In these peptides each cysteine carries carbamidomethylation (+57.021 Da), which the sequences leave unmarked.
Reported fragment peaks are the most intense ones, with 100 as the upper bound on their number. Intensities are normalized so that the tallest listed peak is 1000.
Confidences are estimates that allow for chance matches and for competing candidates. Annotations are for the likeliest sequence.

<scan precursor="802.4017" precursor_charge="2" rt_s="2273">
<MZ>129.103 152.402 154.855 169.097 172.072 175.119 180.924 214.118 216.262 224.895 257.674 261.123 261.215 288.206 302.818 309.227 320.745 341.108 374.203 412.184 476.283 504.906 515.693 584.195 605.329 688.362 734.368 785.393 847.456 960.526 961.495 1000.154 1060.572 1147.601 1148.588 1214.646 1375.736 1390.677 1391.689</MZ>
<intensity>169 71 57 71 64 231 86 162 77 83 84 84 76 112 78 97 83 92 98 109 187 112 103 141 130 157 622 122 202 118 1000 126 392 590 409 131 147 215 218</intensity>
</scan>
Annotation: 175.12 y1 +R; 288.21 y2 +L; 476.28 y4 +ST; 605.33 y5 +E; 734.37 y6 +Q[Deamidated]; 847.46 y7 +L; 961.50 y8 +N; 1060.57 y9 +V; 1147.60 y10 +S; 1390.68 y13 +GGE; 214.12 b2 +VN; 172.07 int. NG; 1391.69 y13 isotope
Candidates: {"VNGGESVNLQ[Deamidated]ESTLR": "99%"}
Modified residues: deamidation on Q10 | Elemental formula: C65H110N20O27 | Mass error: +2.4 ppm | Intensity explained: 58% | Backbone bonds with an ion: 10 of 14 | Protein match: DNA repair protein XRCC2 (XRCC2, O43543) | Protein positions: 160-174 | Protein's organism: Homo sapiens | Order not shown by the fragments: V1-N2, G3-E5, S12-T13

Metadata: The sample derives from Homo sapiens. Cleavage enzyme: trypsin. The data were collected using HCD fragmentation.